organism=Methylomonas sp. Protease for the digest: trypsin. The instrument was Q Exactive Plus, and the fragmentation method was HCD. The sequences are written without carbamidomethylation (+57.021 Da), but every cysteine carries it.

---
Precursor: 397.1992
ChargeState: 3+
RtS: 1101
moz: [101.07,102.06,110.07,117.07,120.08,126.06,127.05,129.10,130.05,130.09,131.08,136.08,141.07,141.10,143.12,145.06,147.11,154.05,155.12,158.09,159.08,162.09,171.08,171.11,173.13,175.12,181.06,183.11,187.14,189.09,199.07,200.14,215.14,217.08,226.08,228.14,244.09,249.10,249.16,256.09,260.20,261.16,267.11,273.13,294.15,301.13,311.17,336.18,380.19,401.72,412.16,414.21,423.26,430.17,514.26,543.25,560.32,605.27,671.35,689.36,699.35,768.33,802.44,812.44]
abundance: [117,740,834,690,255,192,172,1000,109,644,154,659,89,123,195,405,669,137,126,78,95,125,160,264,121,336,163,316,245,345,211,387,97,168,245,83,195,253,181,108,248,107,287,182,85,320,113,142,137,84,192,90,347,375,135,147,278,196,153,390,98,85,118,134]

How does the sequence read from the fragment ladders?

In neutral form, the 3+ precursor at m/z 397.1992 has a mass of 1188.576 Da.

Starting from water plus a proton (19.018), the y series reads from the C-terminus:
y1 147.11: +128.09 = K
y2 260.20: +113.09 = L/I
y3 423.26: +163.06 = Y
y4 560.32: +137.06 = H
y5 689.36: +129.04 = E
y6 802.44: +113.08 = L/I
Delta mass, final y ion to intact peptide (MH+): 387.14 = an unread stretch

Reading, N- to C-terminus: {387.14}LEHYLK (unresolved stretches are given as masses). Leu and Ile weigh the same, so both are written L.

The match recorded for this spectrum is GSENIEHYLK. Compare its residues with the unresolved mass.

GSEN weighs 387.139, for the gap of 387.14.
Peptide mass: 1188.578 Da (calculated).

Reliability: 99%
Peaks accounted for: 147.11 (y1 +K); 260.20 (y2 +L); 423.26 (y3 +Y); 560.32 (y4 +H); 689.36 (y5 +E); 802.44 (y6 +I); 401.72 (y6^2); 145.06 (b2 +GS); 129.10 (y1-18); 130.09 (y1-17); 671.35 (y5-18); 336.18 (y5-18^2); 514.26 (y8-18^2); 127.05 (b2-18); 256.09 (b3-18); 117.07 (a2); 380.19 (internal-IEH); 412.16 (internal-EHY-18); 414.21 (internal-HYL); 430.17 (internal-EHY); 543.25 (internal-IEHY); 102.06 (imm(E)); 110.07 (imm(H)); 136.08 (imm(Y))